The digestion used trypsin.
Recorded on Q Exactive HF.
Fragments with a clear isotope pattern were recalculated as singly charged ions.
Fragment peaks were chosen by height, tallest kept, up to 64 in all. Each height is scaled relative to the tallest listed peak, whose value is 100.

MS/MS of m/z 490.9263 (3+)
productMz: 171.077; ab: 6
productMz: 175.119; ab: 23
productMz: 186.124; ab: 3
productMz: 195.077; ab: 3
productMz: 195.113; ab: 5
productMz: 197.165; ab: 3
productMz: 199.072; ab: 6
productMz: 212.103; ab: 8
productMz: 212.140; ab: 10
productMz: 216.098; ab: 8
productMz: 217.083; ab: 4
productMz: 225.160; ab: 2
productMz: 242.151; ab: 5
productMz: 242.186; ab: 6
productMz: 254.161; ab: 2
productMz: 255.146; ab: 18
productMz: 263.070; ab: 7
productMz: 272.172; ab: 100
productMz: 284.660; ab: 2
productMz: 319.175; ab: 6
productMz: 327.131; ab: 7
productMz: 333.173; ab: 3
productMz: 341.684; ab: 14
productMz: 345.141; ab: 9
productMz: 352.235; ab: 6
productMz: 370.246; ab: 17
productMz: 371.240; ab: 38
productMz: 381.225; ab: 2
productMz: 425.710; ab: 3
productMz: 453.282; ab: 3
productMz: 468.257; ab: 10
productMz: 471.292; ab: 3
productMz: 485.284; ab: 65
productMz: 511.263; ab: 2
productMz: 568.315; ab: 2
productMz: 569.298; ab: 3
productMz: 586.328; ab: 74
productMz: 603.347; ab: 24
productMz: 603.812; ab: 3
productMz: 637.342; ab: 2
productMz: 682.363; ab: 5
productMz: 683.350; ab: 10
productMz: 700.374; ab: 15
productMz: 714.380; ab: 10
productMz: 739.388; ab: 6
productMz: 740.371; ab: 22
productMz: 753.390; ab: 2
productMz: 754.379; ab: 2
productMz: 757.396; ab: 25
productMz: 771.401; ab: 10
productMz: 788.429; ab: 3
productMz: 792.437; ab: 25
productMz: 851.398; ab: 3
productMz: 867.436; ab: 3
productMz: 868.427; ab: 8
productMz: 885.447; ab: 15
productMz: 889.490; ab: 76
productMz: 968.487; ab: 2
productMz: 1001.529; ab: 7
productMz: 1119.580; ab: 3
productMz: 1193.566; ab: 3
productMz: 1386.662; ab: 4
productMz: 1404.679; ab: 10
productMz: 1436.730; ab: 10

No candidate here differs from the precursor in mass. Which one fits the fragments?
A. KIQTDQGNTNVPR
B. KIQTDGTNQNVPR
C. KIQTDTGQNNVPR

Candidate A.

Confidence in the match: 99%
Identified fragments: 175.119 = y1; 186.124 = y3²⁺; 199.072 = int(TD-H2O); 216.098 = int(NT); 217.083 = int(TD); 225.160 = b2-NH3; 242.151 = int(IQ); 242.186 = b2; 254.161 = y2-H2O; 255.146 = y2-NH3; 272.172 = y2; 284.660 = b5-H2O²⁺; 327.131 = int(QTD-H2O); 341.684 = y6-H2O²⁺; 345.141 = int(QTD); 352.235 = b3-H2O; 370.246 = b3; 371.240 = y3; 453.282 = b4-H2O; 468.257 = y4-NH3; 471.292 = b4; 485.284 = y4; 568.315 = b5-H2O; 569.298 = b5-NH3; 682.363 = y6-H2O; 683.350 = y6-NH3; 700.374 = y6; 714.380 = b6; 739.388 = y7-H2O; 740.371 = y7-NH3; 753.390 = b7-H2O; 754.379 = b7-NH3; 757.396 = y7; 771.401 = b7; 867.436 = b8-H2O; 885.447 = b8; 968.487 = b9-H2O